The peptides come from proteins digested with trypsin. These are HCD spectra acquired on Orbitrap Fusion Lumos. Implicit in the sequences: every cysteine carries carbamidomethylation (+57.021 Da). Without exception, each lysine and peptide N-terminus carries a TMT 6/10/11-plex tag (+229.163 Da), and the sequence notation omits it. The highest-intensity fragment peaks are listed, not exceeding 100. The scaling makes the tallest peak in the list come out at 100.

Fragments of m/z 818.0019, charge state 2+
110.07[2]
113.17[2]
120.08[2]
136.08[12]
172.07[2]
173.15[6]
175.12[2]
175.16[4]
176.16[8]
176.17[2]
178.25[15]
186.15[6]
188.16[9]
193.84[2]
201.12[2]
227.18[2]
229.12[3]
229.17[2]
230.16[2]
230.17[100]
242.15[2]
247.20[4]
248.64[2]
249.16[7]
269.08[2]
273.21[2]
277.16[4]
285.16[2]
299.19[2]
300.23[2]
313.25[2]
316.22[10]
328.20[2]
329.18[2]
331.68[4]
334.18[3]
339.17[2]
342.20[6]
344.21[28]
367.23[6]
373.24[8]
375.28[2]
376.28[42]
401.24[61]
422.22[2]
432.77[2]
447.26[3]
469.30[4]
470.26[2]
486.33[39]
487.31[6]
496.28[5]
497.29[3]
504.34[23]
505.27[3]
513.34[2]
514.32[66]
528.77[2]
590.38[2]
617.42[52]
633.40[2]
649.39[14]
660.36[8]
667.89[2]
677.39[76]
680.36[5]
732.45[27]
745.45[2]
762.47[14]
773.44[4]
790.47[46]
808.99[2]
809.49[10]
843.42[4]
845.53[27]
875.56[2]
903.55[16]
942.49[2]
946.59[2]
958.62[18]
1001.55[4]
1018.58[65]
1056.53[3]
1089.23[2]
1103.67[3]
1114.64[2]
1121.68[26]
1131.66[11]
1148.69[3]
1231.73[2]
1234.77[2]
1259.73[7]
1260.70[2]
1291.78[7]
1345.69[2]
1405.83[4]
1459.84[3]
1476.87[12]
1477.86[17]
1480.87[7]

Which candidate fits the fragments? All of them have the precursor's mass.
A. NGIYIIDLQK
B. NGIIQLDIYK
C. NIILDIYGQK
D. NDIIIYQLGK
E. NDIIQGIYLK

NGIYIIDLQK, candidate A. Tally of matched b and y ions: 18 for A, 8 for B, 6 for C, 4 for D and 4 for E.

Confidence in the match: confident
Peak identities:
y1+ 376.28
y2+ 504.34
y3+ 617.42
y4+ 732.45
y5+ 845.53
y6+ 958.62
y7+ 1121.68
y8+ 1234.77
y9+ 1291.78
b1+ 344.21
b2+ 401.24
b3+ 514.32
b4+ 677.39
b5+ 790.47
b6+ 903.55
b7+ 1018.58
b8+ 1131.66
b9+ 1259.73
y2-NH3+ 487.31
y7-H2O+ 1103.67
b3-NH3+ 497.29
b4-NH3+ 660.36
b5-NH3+ 773.44
b7-NH3+ 1001.55
b8-NH3+ 1114.64
a1+ 316.22
a2+ 373.24
a3+ 486.33
a4+ 649.39
a5+ 762.47
a6+ 875.56
a9+ 1231.73
prec-H2O++ 808.99
prec-NH3++ 809.49
int. ID-CO 201.12
int. II 227.18
int. ID 229.12
int. LQ 242.15
int. IY-CO 249.16
int. IY 277.16
int. GIY 334.18
int. IID 342.20
int. GIYI 447.26
int. IDLQ 470.26
int. YIID 505.27
imm Y 136.08
whole tag 230.17